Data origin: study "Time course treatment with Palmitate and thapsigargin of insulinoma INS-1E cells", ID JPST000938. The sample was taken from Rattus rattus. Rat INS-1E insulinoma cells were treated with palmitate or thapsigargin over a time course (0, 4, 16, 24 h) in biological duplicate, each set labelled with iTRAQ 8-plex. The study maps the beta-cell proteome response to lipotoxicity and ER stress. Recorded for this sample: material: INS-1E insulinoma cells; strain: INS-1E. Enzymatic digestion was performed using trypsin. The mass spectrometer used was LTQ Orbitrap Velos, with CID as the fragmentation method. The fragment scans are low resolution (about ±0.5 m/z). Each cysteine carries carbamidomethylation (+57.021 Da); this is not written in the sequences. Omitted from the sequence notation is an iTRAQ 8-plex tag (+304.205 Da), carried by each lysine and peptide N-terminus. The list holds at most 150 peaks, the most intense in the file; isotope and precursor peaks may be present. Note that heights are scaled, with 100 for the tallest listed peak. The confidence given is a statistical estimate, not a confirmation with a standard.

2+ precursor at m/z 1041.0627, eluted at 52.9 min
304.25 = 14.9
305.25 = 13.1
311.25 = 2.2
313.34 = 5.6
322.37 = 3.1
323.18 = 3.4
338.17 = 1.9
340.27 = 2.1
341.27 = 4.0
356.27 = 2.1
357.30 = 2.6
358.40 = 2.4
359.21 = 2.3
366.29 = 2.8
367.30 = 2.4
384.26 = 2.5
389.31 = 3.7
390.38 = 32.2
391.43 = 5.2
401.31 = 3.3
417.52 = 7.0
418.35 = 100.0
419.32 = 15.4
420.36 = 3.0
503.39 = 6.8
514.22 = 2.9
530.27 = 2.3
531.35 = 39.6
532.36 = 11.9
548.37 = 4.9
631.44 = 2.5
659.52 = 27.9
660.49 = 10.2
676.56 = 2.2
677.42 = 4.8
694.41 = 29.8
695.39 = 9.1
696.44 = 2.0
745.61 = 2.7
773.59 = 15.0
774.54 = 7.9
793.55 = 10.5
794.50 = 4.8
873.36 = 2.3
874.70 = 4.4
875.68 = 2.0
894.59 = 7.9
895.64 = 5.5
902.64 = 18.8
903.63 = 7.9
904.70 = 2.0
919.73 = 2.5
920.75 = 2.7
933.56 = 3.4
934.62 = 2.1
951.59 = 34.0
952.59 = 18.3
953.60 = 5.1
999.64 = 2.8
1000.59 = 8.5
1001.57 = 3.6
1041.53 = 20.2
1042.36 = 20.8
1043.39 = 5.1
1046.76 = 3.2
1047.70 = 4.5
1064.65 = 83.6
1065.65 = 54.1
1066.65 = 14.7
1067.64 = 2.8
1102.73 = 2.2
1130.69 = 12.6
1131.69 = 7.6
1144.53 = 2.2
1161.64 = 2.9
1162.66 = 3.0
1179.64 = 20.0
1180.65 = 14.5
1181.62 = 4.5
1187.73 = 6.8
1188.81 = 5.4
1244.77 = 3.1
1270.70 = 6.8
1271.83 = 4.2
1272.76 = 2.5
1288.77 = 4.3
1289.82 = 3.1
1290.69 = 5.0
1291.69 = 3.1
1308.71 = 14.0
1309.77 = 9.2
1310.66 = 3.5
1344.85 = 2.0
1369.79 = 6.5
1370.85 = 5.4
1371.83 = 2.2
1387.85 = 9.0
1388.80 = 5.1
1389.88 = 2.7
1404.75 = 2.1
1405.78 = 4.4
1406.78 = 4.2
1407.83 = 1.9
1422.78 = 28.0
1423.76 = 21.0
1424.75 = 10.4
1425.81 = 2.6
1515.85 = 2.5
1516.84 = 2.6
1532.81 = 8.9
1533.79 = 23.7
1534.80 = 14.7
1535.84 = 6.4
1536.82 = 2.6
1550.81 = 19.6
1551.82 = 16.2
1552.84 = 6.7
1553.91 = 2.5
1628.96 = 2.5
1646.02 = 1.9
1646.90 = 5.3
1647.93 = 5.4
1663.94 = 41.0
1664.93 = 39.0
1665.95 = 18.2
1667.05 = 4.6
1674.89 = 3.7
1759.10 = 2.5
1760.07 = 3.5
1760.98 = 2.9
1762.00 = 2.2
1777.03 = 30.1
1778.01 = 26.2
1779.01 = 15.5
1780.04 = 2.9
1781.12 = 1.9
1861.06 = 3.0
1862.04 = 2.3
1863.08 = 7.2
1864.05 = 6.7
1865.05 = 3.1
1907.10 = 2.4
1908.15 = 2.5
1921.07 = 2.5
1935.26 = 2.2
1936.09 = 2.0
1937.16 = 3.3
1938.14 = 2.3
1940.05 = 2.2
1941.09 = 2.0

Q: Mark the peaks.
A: 304.25: y2 | 390.38: a1 | 401.31: y3-NH3 | 418.35: b1 or y3 | 503.39: a2 | 531.35: y4 | 532.36: y4 M+1 | 631.44: a3 | 659.52: b3 | 660.49: b3 M+1 | 677.42: y5-NH3 | 694.41: y5 | 695.39: y5 M+1 | 745.61: a4 | 773.59: b4 | 774.54: b4 M+1 | 793.55: y6 | 794.50: y6 M+1 | 894.59: y7 | 895.64: y7 M+1 | 902.64: b5 | 903.63: b5 M+1 | 933.56: y8-H2O | 951.59: y8 | 952.59: y8 M+1 | 999.64: b6-H2O | 1000.59: b6-NH3 | 1001.57: b6-NH3 M+1 | 1047.70: y9-NH3 | 1064.65: y9 | 1065.65: y9 M+1 | 1102.73: a7 | 1130.69: b7 | 1131.69: b7 M+1 | 1161.64: y10-H2O | 1162.66: y10-NH3 | 1179.64: y10 | 1180.65: y10 M+1 | 1187.73: b8 | 1188.81: b8 M+1 | 1270.70: b9-H2O | 1288.77: b9 | 1289.82: b9 M+1 | 1290.69: y11-H2O | 1308.71: y11 | 1309.77: y11 M+1 | 1369.79: b10-H2O | 1387.85: b10 | 1388.80: b10 M+1 | 1404.75: y12-H2O | 1405.78: y12-NH3 | 1406.78: y12-NH3 M+1 | 1422.78: y12 | 1423.76: y12 M+1 | 1532.81: y13-H2O or b11-H2O | 1533.79: y13-NH3 or b11-NH3 | 1550.81: y13 | 1551.82: y13 M+1 | 1663.94: y14 | 1664.93: y14 M+1 | 1760.07: b13-H2O | 1907.10: b14 | 1908.15: b14 M+1

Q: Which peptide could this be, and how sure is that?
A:
  LLQNEDLGTVYLNER [high]

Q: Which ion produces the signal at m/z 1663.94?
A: m/z 1663.94 is labelled y14, which refers to the last 14 residues (LQNEDLGTVYLNER), charge 1+.

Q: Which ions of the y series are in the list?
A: y2, y4, y5, y6, y7, y8, y9, y10, y11, y12, y13 and y14.